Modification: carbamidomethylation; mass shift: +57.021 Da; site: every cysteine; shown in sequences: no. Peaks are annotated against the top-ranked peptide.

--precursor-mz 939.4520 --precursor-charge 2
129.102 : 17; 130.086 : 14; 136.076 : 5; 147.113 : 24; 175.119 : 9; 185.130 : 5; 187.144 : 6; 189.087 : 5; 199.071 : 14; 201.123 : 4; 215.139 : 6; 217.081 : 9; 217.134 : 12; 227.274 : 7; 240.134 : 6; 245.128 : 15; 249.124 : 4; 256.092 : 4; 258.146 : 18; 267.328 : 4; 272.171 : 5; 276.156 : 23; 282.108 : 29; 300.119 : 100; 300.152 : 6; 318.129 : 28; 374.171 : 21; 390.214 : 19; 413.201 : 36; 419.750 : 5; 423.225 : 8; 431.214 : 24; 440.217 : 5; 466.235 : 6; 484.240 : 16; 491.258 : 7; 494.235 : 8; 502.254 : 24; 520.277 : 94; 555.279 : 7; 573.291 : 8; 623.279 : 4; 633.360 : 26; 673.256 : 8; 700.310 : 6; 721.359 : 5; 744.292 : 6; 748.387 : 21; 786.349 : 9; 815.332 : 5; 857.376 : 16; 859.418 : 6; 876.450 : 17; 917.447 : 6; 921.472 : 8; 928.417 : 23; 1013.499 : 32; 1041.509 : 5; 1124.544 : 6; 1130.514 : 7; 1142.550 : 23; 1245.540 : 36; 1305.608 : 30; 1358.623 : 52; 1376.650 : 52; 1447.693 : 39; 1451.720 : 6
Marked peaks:
147.113,y1
276.156,y2
423.225,y3
520.277,y4
633.360,y5
748.387,y6
876.450,y7
1013.499,y8
1142.550,y9
1305.608,y10
1376.650,y11
1447.693,y12
217.081,b2
318.129,b3
431.214,b4
502.254,b5
573.291,b6
1130.514,b10
1245.540,b11
623.279,b11²⁺
1358.623,b12
129.102,y1-H2O
130.086,y1-NH3
258.146,y2-H2O
859.418,y7-NH3
1124.544,y9-H2O
199.071,b2-H2O
300.119,b3-H2O
413.201,b4-H2O
484.240,b5-H2O
555.279,b6-H2O
189.087,a2
185.130,LA internal
187.144,TL-CO internal
215.139,TL internal
217.134,PF-CO internal
245.128,PF internal
374.171,PFE internal
494.235,HQDL internal
136.076,immonium Y
First choice: DTTLAAYEHQDLPFEK
Chance of being right: 0.99
Competing matches: -
Molecular formula: C84H124N20O29
Monoisotopic mass: 1876.8843 Da
Explained intensity: 80%
Bonds covered: 14 of 15
Protein: Non-ribosomal peptide synthetase/polyketide synthase (MXAN_3779, Q1D5W2)
Species: Myxococcus xanthus
Precursor neutral mass: 1876.889 Da
Residues whose order the peaks leave open: D1-T2

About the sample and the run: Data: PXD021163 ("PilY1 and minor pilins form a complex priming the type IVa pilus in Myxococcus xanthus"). Sample: Myxococcus xanthus DK 1622. Recorded for this sample: strain: DK1622 derivative. The protein sample was treated with trypsin for digestion. Run on Q Exactive.